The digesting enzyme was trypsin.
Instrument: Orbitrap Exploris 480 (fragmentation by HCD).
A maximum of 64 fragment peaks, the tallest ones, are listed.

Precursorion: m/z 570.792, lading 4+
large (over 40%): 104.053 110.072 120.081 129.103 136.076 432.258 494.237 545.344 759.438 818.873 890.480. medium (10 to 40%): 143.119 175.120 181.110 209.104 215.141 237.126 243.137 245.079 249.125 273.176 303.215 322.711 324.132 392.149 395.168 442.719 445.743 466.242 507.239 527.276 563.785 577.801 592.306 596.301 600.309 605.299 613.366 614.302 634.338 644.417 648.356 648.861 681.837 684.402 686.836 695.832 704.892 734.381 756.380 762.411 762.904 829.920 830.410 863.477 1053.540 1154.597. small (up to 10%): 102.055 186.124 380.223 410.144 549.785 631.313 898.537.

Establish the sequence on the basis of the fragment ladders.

Precursor at m/z 570.792 and 4+, hence neutral mass 2279.139 Da.

y-ion series, C-terminus onward, starting at 19.018 (water plus a proton):
y1 175.120: +156.102 = R
y2 303.215: +128.095 = K
y3 432.258: +129.043 = E
y4 545.344: +113.086 = L/I
y5 644.417: +99.073 = V
y6 759.438: +115.021 = D
y7 890.480: +131.042 = M
y8 1053.540: +163.060 = Y
y9 1154.597: +101.057 = T
End of the y ladder to MH+: 1125.55 = an unread stretch

The b series goes from the N-terminus, and its starting value is a proton (1.007):
b2 209.104: +208.097 = maybe A + H; order not shown
b3 324.132: +115.028 = D
b4 395.168: +71.036 = A
b5 494.237: +99.069 = V

Between the cleavages of b 494.237 and y 1154.597, by the precursor mass: 632.32 = an unread stretch

Reading, N- to C-terminus: <gap 208.097>DAV<gap 632.32>TYMDVLEKR (unresolved stretches are given as masses). L = Leu or Ile.

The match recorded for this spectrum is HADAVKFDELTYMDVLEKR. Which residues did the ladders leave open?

208.097 Da is HA, whose residues add up to 208.096.
632.32 Da is KFDEL, whose residues add up to 632.317.
Its calculated mass is 2279.126 Da, and the precursor gives 2279.139.

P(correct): 99%
Peaks accounted for: 102.06 -> immonium E; 104.05 -> immonium M; 110.07 -> immonium H; 120.08 -> immonium F; 136.08 -> immonium Y; 175.12 -> y1; 181.11 -> a2; 209.10 -> b2; 215.14 -> LT internal; 243.14 -> EL internal; 245.08 -> DE internal; 273.18 -> y4++; 303.22 -> y2; 322.71 -> y5++; 324.13 -> b3; 380.22 -> y6++; 392.15 -> FDE internal; 395.17 -> b4; 432.26 -> y3; 442.72 -> b8++; 445.74 -> y7++; 466.24 -> y11+++; 494.24 -> b5; 507.24 -> b9++; 527.28 -> y8++; 545.34 -> y4; 563.79 -> b10++; 577.80 -> y9++; 596.30 -> y14+++; 605.30 -> b6-NH3; 614.30 -> b11++; 634.34 -> y10++; 644.42 -> y5; 686.84 -> b12-H2O++; 695.83 -> b12++; 756.38 -> y12++; 759.44 -> y6; 818.87 -> b14++; 829.92 -> y13++; 890.48 -> y7; 1053.54 -> y8; 1154.60 -> y9